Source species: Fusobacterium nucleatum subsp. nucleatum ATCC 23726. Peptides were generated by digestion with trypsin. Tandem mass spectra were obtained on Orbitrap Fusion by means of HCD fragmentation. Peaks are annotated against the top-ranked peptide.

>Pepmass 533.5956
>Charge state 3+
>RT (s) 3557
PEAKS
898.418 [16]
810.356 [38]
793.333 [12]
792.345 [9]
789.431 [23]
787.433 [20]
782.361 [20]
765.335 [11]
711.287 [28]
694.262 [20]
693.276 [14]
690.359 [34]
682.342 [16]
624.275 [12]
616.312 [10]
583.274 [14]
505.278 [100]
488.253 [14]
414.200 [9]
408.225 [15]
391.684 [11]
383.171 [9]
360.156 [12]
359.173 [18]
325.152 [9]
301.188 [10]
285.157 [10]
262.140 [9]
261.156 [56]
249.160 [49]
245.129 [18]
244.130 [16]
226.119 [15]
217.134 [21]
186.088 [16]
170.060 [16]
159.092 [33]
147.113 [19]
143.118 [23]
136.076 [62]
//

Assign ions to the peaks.
147.113 y1; 159.092 immonium W; 186.088 internal-GQ; 217.134 internal-PF-CO; 226.119 internal-QP; 244.130 y2-NH3; 245.129 internal-PF; 261.156 y2; 285.157 internal-VGQ; 359.173 internal-PFN; 408.225 y3; 488.253 y4-NH3; 505.278 y4; 616.312 y5-NH3; 690.359 y6; 693.276 b7-H2O; 694.262 b7-NH3; 711.287 b7; 782.361 a8; 789.431 y7; 792.345 b8-H2O; 793.333 b8-NH3; 810.356 b8

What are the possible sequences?
WAGHN(deam)SGVVGQPFNK
ID confidence: 90%
Next best: none

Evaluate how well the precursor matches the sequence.
Theoretical m/z = 533.5952, thus error = +0.8 ppm.

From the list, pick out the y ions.
y1, y2, y3, y4, y6 and y7.